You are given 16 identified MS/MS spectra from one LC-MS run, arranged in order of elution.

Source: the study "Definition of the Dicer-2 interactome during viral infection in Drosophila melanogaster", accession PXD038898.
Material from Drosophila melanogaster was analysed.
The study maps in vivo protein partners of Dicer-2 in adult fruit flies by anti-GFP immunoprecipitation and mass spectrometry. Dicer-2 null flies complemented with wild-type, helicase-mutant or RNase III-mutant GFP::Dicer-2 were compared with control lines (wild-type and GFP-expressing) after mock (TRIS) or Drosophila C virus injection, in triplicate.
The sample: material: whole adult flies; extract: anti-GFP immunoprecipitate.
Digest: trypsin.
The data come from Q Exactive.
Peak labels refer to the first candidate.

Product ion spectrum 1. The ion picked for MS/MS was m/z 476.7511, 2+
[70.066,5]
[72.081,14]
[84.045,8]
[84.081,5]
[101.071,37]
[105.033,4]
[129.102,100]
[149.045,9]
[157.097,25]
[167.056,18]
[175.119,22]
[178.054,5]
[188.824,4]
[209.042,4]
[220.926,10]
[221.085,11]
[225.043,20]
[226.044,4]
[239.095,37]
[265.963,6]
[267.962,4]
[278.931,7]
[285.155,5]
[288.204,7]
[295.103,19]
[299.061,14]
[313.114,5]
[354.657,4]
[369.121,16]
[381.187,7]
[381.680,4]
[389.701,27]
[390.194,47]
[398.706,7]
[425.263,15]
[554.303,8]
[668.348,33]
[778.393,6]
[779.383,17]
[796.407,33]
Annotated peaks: 175.119 is y1 +R; 288.204 is y2 +I; 425.263 is y3 +H; 554.303 is y4 +E; 668.348 is y5 +N; 796.407 is y6 +Q; 398.706 is y6 2+; 157.097 is b2 +GV; 285.155 is b3 +Q; 779.383 is y6-NH3; 390.194 is y6-NH3 2+; 381.187 is b4-H2O; 129.102 is a2; 72.081 is imm(V); 84.045 is imm(E-H2O); 101.071 is imm(Q)
ID: GVQNEHIR, probability 99%
Bonds covered: 6 of 7 | Species: Drosophila melanogaster

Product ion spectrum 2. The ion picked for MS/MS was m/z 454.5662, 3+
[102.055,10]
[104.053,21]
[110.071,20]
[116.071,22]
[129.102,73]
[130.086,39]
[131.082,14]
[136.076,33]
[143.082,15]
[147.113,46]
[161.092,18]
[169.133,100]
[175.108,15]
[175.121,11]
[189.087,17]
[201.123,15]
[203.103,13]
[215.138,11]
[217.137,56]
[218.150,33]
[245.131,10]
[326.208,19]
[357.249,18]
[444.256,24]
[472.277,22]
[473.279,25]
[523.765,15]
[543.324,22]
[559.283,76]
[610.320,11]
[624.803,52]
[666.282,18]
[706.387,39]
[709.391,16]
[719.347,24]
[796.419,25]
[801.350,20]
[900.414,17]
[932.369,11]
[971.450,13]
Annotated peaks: 147.113 is y1 +K; 218.150 is y2 +A; 523.765 is y9 2+; 559.283 is y10 2+ +A; 624.803 is y11 2+ +M; 245.131 is b2 +LM; 129.102 is y1-H2O; 130.086 is y1-NH3; 201.123 is y2-NH3; 217.137 is a2; 102.055 is imm(E); 104.053 is imm(M)
ID: LMANSERNEVAK, probability 90%
Bonds covered: 5 of 11 | Species: Drosophila melanogaster

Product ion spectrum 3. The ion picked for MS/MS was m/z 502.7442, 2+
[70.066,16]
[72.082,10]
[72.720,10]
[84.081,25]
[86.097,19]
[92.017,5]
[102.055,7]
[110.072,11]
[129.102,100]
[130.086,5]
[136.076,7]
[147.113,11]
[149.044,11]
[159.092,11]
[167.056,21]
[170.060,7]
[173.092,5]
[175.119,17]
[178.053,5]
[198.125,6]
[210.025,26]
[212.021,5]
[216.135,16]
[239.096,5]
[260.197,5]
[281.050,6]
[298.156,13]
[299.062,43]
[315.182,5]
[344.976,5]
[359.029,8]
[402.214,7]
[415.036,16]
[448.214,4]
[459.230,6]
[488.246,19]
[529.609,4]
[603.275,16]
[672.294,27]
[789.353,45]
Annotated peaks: 175.119 is y1 +R; 488.246 is y4 +SPE; 603.275 is y5 +D; 789.353 is y6 +W; 459.230 is y7 2+ +K; 216.135 is b2 +SK; 402.214 is b3 +W; 198.125 is b2-H2O; 70.066 is imm(P); 84.081 is imm(K-NH3); 102.055 is imm(E); 159.092 is imm(W)
ID: SKWDSPER, probability 99%
Bonds covered: 5 of 7 | Species: Drosophila melanogaster

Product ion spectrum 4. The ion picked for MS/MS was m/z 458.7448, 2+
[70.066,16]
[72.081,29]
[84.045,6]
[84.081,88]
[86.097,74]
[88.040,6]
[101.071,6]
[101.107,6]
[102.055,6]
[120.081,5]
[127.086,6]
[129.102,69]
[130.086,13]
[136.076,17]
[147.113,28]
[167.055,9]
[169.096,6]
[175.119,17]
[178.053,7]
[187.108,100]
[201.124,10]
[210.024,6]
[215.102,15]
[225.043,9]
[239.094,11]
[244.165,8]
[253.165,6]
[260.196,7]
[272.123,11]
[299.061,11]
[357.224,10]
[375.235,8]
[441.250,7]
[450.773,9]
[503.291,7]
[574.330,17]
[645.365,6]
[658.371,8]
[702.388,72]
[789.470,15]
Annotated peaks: 175.119 is y1 +R; 375.235 is y3 +SL; 503.291 is y4 +Q; 574.330 is y5 +A; 645.365 is y6 +A; 702.388 is y7 +G; 215.102 is b2 +DV; 272.123 is b3 +G; 357.224 is y3-H2O; 88.040 is a1; 187.108 is a2; 201.124 is int(SL); 72.081 is imm(V); 84.045 is imm(Q-NH3); 86.097 is imm(L/I); 101.071 is imm(Q)
ID: DVGAAQSLR, probability 99%
Bonds covered: 6 of 8 | Species: Drosophila melanogaster

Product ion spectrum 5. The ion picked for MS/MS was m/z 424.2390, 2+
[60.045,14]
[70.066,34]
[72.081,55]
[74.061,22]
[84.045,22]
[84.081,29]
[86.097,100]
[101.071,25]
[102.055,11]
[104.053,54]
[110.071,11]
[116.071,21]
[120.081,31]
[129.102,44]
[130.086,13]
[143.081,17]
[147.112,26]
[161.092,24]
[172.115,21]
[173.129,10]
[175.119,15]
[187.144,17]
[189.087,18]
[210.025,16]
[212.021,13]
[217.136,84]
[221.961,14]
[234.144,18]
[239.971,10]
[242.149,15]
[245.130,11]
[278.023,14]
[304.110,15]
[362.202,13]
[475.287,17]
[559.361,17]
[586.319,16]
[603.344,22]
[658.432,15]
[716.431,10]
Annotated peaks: 147.112 is y1 +K; 234.144 is y2 +S; 362.202 is y3 +Q; 475.287 is y4 +I; 603.344 is y5 +Q; 716.431 is y6 +L; 245.130 is b2 +ML; 129.102 is y1-H2O; 130.086 is y1-NH3; 586.319 is y5-NH3; 217.136 is a2; 242.149 is int(LQ); 60.045 is imm(S); 84.045 is imm(Q-NH3); 84.081 is imm(K-NH3); 86.097 is imm(L/I); 101.071 is imm(Q); 104.053 is imm(M)
ID: MLQIQSK, probability 99%
Bonds covered: 6 of 6 | Species: Drosophila melanogaster

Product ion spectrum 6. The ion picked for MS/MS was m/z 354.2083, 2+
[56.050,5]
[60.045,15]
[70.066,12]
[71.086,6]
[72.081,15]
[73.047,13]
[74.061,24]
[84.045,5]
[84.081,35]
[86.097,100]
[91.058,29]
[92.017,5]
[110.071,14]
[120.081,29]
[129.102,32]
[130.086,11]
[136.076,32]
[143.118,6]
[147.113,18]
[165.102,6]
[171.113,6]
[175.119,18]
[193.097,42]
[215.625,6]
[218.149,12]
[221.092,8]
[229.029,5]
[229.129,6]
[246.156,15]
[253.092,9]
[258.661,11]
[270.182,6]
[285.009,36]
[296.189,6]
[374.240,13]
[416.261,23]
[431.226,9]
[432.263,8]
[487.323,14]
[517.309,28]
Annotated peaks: 147.113 is y1 +K; 218.149 is y2 +A; 374.240 is y4 +GV; 487.323 is y5 +L; 221.092 is b2 +GY; 129.102 is y1-H2O; 130.086 is y1-NH3; 193.097 is a2; 270.182 is int(LGV); 72.081 is imm(V); 84.081 is imm(K-NH3); 86.097 is imm(L/I); 136.076 is imm(Y)
ID: GYLGVAK, probability 95%
Bonds covered: 4 of 6 | Species: Drosophila melanogaster

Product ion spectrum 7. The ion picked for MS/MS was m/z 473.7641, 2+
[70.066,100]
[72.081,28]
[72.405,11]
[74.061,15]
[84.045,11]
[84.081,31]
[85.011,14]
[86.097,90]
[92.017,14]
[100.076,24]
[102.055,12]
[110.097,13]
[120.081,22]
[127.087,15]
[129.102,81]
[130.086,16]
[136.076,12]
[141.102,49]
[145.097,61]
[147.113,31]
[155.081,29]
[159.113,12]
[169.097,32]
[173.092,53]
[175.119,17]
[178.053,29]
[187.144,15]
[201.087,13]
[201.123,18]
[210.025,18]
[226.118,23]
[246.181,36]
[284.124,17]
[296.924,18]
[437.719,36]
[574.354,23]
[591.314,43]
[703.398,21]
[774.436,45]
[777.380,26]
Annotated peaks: 246.181 is y2 +KV; 574.354 is y6; 703.398 is y7 +E; 774.436 is y8 +A; 173.092 is b2 +AT; 100.076 is y1-H2O; 155.081 is b2-H2O; 226.118 is b3-H2O; 145.097 is a2; 72.081 is imm(V); 74.061 is imm(T); 84.045 is imm(E-H2O); 84.081 is imm(K-NH3); 86.097 is imm(L/I); 102.055 is imm(E)
ID: ATAEASGIKV, probability 90%
Bonds covered: 4 of 9 | Species: Drosophila melanogaster

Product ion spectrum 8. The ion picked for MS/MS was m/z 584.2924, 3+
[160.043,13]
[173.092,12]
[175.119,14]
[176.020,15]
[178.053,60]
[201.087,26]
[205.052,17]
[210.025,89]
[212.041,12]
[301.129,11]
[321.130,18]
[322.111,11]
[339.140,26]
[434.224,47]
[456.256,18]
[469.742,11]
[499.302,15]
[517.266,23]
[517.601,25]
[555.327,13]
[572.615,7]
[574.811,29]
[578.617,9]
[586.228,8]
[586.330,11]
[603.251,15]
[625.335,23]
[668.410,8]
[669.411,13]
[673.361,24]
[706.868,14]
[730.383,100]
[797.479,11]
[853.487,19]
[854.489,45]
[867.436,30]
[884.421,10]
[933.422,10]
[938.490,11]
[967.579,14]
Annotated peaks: 175.119 is y1 +R; 499.302 is y4 +PLN; 586.330 is y5 +S; 673.361 is y6 +S; 730.383 is y7 +G; 867.436 is y8 +H; 434.224 is y8 2+; 469.742 is y9 2+ +A; 574.811 is y11 2+ +PL; 625.335 is y12 2+ +T; 706.868 is y13 2+ +Y; 517.266 is y14 3+ +H; 339.140 is b3 +SNH; 603.251 is b5 +YT; 884.421 is b8 +PLA; 321.130 is b3-H2O; 322.111 is b3-NH3; 586.228 is b5-NH3; 578.617 is parent-NH3 3+; 301.129 is int(HY); 517.601 is y14 3+ 13C
ID: SNHYTPLAHGSSPLNR, probability 99%
Bonds covered: 11 of 15
Probable co-eluting peptide: AEIGGAIVPSPR (2+, m/z 583.83): 201.087 is b2; 456.256 is y4; 555.327 is y5; 668.410 is y6; 853.487 is y9

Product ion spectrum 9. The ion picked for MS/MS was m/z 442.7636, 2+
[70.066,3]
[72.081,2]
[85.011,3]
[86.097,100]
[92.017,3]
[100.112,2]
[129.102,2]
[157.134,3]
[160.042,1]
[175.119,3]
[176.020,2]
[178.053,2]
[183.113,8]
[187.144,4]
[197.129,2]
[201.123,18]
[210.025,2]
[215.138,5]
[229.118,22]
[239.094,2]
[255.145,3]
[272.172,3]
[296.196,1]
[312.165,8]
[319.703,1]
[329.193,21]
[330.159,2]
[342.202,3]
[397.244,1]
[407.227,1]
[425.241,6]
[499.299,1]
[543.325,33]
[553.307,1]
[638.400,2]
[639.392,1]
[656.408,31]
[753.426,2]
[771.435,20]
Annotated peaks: 175.119 is y1 +R; 272.172 is y2 +P; 329.193 is y3 +G; 543.325 is y5 +TI; 656.408 is y6 +L; 771.435 is y7 +D; 229.118 is b2 +LD; 342.202 is b3 +L; 255.145 is y2-NH3; 312.165 is y3-NH3; 638.400 is y6-H2O; 319.703 is y6-H2O 2+; 753.426 is y7-H2O; 425.241 is b4-H2O; 201.123 is a2; 187.144 is int(LT-CO); 197.129 is int(LT-H2O); 215.138 is int(LT); 70.066 is imm(P); 86.097 is imm(L/I)
ID: LDLTIGPR, probability 99%
Bonds covered: 6 of 7 | Species: Drosophila melanogaster

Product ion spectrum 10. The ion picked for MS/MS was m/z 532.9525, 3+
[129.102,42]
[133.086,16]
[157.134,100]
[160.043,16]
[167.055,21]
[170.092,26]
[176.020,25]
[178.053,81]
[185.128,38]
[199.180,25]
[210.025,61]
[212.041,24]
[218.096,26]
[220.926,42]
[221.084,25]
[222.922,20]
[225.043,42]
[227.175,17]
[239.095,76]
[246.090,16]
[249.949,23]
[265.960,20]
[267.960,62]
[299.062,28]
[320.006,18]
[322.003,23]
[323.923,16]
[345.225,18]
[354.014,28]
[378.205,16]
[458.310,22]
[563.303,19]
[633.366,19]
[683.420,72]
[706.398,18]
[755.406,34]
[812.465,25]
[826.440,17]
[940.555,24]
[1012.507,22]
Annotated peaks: 755.406 is y6; 378.205 is y6 2+; 826.440 is y7 +A; 1012.507 is y9 +AD; 563.303 is y10 2+ +I; 246.090 is b2 +NM; 218.096 is a2
ID: NMLIIADAPPEKER, probability 90%
Bonds covered: 5 of 13 | Species: Drosophila melanogaster
Probable co-eluting peptide: AIEQTIKEPQLIGR (3+, m/z 532.64): 185.128 is b2; 345.225 is y3; 458.310 is y4; 683.420 is y6; 812.465 is y7; 940.555 is y8

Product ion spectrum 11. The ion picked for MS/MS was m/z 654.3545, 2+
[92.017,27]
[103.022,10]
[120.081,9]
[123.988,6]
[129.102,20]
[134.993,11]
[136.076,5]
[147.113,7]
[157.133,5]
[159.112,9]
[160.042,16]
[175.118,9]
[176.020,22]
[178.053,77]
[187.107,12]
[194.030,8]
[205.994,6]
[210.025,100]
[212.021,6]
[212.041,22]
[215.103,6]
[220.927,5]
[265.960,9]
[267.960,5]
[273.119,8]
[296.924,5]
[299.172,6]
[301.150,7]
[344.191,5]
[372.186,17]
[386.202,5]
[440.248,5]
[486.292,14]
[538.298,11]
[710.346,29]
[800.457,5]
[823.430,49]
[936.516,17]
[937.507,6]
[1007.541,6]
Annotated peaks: 175.118 is y1 +R; 538.298 is y4 +LSY; 710.346 is y6 +GD; 823.430 is y7 +I; 936.516 is y8 +I; 1007.541 is y9 +A; 187.107 is b2 +VS; 301.150 is b3 +N; 372.186 is b4 +A; 159.112 is a2; 344.191 is a4; 273.119 is int(SNA); 299.172 is int(NAI); 386.202 is int(SNAI); 136.076 is imm(Y)
ID: VSNAIIGDLSYR, probability 99%
Bonds covered: 7 of 11 | Species: Drosophila melanogaster

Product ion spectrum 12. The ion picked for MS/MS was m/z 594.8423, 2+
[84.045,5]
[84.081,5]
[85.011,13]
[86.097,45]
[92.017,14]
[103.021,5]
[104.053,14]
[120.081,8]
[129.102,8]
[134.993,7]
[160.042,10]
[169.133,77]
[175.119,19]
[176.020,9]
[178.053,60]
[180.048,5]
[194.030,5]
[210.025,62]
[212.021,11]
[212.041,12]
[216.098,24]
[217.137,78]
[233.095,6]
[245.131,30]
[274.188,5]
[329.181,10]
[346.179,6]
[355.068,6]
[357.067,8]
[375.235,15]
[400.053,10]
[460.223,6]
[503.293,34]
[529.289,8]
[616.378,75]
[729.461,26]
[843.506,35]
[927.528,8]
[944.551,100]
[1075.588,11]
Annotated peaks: 175.119 is y1 +R; 274.188 is y2 +V; 375.235 is y3 +T; 503.293 is y4 +Q; 616.378 is y5 +L; 729.461 is y6 +I; 843.506 is y7 +N; 944.551 is y8 +T; 1075.588 is y9 +M; 245.131 is b2 +LM; 346.179 is b3 +T; 460.223 is b4 +N; 927.528 is y8-NH3; 529.289 is y9-H2O 2+; 217.137 is a2; 216.098 is int(TN); 233.095 is int(MT); 329.181 is int(TNI); 84.045 is imm(Q-NH3); 86.097 is imm(L/I); 104.053 is imm(M)
ID: LMTNILQTVR, probability 99%
Bonds covered: 9 of 9 | Species: Drosophila melanogaster

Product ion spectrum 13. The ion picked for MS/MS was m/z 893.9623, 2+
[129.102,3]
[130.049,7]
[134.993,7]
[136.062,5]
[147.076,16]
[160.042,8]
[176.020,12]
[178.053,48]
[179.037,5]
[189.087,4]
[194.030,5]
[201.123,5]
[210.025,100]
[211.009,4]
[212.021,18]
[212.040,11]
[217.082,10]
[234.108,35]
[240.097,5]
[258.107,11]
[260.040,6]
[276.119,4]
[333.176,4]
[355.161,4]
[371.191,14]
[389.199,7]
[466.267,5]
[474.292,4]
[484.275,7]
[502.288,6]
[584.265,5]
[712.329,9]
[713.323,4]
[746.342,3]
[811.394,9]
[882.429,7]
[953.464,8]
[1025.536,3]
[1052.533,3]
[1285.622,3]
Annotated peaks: 147.076 is y1 +Q; 234.108 is y2 +S; 333.176 is y3 +V; 189.087 is b2 +ST; 276.119 is b3 +S; 389.199 is b4 +L; 502.288 is b5 +L; 130.049 is y1-NH3; 217.082 is y2-NH3; 258.107 is b3-H2O; 371.191 is b4-H2O; 484.275 is b5-H2O; 474.292 is a5; 355.161 is int(PEQ); 584.265 is int(PEQTQ); 712.329 is int(PEQTQQ)
ID: STSLLPEQTQQVAAVSQ, probability 90%
Bonds covered: 7 of 16 | Species: Drosophila melanogaster

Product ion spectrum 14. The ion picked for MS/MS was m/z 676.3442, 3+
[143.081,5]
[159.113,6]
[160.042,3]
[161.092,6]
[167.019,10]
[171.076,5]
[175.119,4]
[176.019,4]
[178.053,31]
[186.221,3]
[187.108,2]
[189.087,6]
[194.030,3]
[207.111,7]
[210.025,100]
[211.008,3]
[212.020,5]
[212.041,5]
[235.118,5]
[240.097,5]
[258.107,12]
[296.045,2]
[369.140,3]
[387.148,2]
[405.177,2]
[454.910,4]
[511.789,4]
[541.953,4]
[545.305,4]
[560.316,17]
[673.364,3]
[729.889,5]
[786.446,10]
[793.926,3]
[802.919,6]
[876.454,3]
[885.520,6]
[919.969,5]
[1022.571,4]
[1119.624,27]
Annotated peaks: 175.119 is y1 +R; 545.305 is y5; 673.364 is y6 +Q; 786.446 is y7 +L; 885.520 is y8 +V; 1022.571 is y9 +H; 511.789 is y9 2+; 1119.624 is y10 +P; 560.316 is y10 2+; 802.919 is y14 2+; 876.454 is y15 2+ +F; 919.969 is y16 2+ +S; 189.087 is b2 +ST; 729.889 is y13-NH3 2+; 171.076 is b2-H2O; 258.107 is b3-H2O; 405.177 is b4-H2O; 161.092 is a2; 369.140 is int(EQE-H2O); 387.148 is int(EQE)
ID: STSFEQEVPHVLQGEIAR, probability 99%
Bonds covered: 10 of 17 | Species: Drosophila melanogaster

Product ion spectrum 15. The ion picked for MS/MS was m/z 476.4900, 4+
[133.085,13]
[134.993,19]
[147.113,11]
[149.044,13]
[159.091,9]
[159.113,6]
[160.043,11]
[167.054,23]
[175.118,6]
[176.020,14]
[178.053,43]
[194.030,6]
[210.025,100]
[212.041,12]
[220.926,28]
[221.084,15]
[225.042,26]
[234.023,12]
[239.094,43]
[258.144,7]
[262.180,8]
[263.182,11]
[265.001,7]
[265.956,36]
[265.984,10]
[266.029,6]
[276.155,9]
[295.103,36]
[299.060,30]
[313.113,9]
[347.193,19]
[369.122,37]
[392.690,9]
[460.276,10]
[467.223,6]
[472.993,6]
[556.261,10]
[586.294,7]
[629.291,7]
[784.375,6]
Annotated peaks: 147.113 is y1 +K; 276.155 is y2 +E; 347.193 is y3 +A; 460.276 is y4 +I; 556.261 is b4; 784.375 is b6 +ID; 392.690 is b6 2+; 629.291 is b10 2+; 258.144 is y2-H2O; 159.091 is imm(W)
ID: FHRDIDETKDWIAEK, probability 90%
Bonds covered: 7 of 14 | Species: Drosophila melanogaster

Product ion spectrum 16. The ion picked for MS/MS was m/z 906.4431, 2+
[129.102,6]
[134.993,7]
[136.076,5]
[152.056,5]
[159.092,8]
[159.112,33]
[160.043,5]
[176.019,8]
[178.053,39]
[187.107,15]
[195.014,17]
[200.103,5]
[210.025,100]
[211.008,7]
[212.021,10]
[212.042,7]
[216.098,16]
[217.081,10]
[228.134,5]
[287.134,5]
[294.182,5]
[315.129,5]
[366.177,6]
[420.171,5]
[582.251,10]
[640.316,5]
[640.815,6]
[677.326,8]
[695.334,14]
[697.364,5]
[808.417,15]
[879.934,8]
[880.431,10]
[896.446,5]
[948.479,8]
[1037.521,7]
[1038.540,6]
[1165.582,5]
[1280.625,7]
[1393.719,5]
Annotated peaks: 420.171 is y4; 366.177 is b3 +DIH; 582.251 is b5 +DT; 695.334 is b6 +L; 808.417 is b7 +I; 1037.521 is b10 +SAA; 1165.582 is b11 +Q; 640.316 is b12 2+ +N; 315.129 is y3-H2O; 677.326 is b6-H2O; 948.479 is b9-H2O; 640.815 is b12 2+ 13C
ID: DIHDTLISAAQNISQAD, probability 99%
Bonds covered: 8 of 16